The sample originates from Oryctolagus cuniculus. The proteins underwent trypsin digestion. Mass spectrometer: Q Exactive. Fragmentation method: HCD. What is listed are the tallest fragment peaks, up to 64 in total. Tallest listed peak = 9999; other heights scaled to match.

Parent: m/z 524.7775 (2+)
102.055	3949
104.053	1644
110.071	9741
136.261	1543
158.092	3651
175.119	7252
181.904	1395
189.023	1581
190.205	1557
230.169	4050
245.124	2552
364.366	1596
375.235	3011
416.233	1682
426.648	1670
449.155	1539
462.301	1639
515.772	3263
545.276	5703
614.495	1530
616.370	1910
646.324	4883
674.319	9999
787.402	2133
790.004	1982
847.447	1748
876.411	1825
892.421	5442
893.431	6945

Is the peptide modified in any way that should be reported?
Yep: a TMT 6/10/11-plex tag on the N-terminus.

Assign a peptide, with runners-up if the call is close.
- [TMT6plex]-GEEELSR | 95%

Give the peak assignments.
102.055 = imm E, 158.092 = y1-NH3, 175.119 = y1, 230.169 = cleaved tag, 245.124 = y2-NH3, 375.235 = y3, 416.233 = b2, 515.772 = parent-H2O++, 545.276 = b3, 646.324 = a4, 674.319 = b4, 787.402 = b5

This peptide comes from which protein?
Intercellular adhesion molecule 3 (ICAM3, G1TJE2), residues 151 to 157; the same sequence is also encoded elsewhere (other genes: 1).